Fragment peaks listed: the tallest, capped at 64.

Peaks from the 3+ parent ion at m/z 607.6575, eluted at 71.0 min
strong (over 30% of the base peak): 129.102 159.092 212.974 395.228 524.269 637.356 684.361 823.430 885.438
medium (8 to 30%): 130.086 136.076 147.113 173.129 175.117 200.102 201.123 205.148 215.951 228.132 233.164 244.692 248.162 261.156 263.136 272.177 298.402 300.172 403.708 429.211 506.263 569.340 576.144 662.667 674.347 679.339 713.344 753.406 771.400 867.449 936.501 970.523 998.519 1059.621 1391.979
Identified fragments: y1 (147.11), y2 (248.16), y3 (395.23), y4 (524.27), y5 (637.36), y6 (823.43), y7 (936.50), b5 (569.34), b6 (684.36), b7 (771.40), b8 (885.44), b9 (998.52), y1-H2O (129.10), y1-NH3 (130.09), y4-H2O (506.26), y6-NH3^2 (403.71), y11-H2O^2 (674.35), a9 (970.52), int. NI (228.13), int. IW-CO (272.18), int. IW (300.17), int. WIE (429.21), immonium W (159.09)
Suggested sequence: RIEGLDSNIWIEFTK - 99%
Modified residues: none
Formula: C83H129N21O25
Calculated monoisotopic mass: 1819.9468 Da
Precursor error: +2.1 ppm
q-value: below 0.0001
Observed mass: 1819.951 Da
Order not fixed by the main ion series: R1-L5

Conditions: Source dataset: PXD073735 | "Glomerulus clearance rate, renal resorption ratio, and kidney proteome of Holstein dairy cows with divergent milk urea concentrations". The sample analysed here came from Bos taurus. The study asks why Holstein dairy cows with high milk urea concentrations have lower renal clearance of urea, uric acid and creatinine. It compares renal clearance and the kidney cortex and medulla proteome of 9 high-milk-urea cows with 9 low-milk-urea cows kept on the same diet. The sample: strain: German Holstein; material: kidney cortex and medulla; medium: total mixed ration, 15% crude protein. Enzyme: trypsin. Source instrument: Q Exactive HF.